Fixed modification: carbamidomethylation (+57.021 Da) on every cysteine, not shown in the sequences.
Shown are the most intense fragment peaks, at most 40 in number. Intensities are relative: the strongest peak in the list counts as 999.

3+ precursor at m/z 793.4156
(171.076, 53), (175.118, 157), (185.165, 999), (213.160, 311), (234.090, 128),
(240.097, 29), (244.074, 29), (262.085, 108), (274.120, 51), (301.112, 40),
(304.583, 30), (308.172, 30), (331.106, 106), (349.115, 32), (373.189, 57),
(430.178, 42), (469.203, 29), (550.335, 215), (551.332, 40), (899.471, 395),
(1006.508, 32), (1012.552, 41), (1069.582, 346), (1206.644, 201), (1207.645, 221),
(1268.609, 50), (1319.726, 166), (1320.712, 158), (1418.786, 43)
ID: VICTSVNDAVLHGLPHDYVLR (confidence 99%)
PTMs: only the fixed ones | Molecular formula: C105H168N30O31S | Monoisotopic mass: 2377.2213 Da | Mass error: +1.6 ppm | Explained intensity: 89% | Bonds covered: 10 of 20 | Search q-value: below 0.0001 | Precursor neutral mass: 2377.225 Da
Interpreted peaks:
175.118,y1
185.165,a2
213.160,b2
234.090,internal CT-CO
244.074,internal CT-H2O
262.085,internal CT
274.120,internal IC
301.112,internal NDA
308.172,internal LHG
331.106,internal CTS-H2O
349.115,internal CTS
373.189,b3
550.335,y4
899.471,y7
1012.552,y8
1069.582,y9
1206.644,y10
1207.645,y10 iso1
1319.726,y11
1418.786,y12

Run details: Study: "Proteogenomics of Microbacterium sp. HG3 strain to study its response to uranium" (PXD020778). Derived from Microbacterium sp. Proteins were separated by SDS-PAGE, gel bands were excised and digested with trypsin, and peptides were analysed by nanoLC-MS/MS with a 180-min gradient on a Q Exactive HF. Sample conditions: strain: HG3. Digestion was done with trypsin. These spectra were measured on Q Exactive HF.